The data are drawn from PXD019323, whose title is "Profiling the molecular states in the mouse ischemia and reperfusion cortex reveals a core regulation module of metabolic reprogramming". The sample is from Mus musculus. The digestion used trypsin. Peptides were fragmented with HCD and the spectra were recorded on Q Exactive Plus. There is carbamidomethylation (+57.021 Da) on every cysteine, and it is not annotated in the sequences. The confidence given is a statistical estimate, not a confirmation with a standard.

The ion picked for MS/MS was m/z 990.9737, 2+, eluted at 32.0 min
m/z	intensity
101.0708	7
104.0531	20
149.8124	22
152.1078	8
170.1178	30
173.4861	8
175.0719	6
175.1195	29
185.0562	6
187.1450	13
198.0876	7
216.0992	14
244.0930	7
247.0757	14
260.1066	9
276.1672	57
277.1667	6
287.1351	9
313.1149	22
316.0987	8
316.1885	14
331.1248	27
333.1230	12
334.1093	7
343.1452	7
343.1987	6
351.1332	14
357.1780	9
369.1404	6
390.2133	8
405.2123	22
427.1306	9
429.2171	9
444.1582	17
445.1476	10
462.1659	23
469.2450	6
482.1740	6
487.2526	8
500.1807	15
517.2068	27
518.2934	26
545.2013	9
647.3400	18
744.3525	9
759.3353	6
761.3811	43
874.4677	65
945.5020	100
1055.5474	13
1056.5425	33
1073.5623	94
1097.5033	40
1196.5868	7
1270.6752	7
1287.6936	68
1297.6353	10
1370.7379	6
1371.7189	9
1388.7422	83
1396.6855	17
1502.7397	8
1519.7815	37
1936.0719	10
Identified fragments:
mz,ion
175.12,y1 +R
276.17,y2 +T
405.21,y3 +E
518.29,y4 +I
647.34,y5 +E
761.38,y6 +N
874.47,y7 +L
945.50,y8 +A
1073.56,y9 +Q
1287.69,y10 +K(+86.04)
1388.74,y11 +T
1519.78,y12 +M
247.08,b2 +MD
334.11,b3 +S
462.17,b4 +Q
744.35,y6-NH3
1055.55,y9-H2O
1056.54,y9-NH3
1270.68,y10-NH3
1370.74,y11-H2O
1371.72,y11-NH3
316.10,b3-H2O
444.16,b4-H2O
198.09,int. SQ-H2O
216.10,int. SQ
244.09,int. NE
260.11,int. QM
313.11,int. DSQ-H2O
316.19,int. TK(+86.04)
331.12,int. DSQ
343.20,int. K(+86.04)Q
357.18,int. LNE
101.07,imm. Q
104.05,imm. M
Possible peptides:
* MDSQMTK(+86.04)QALNEIETR: 0.90
Modifications: hydroxyisobutyrylation on K7
Bonds covered: 14 of 15
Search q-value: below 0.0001
From protein: Syntaxin-1B (Stx1b, P61264)
Organism: Mus musculus
Order not fixed by the main ion series: M1-D2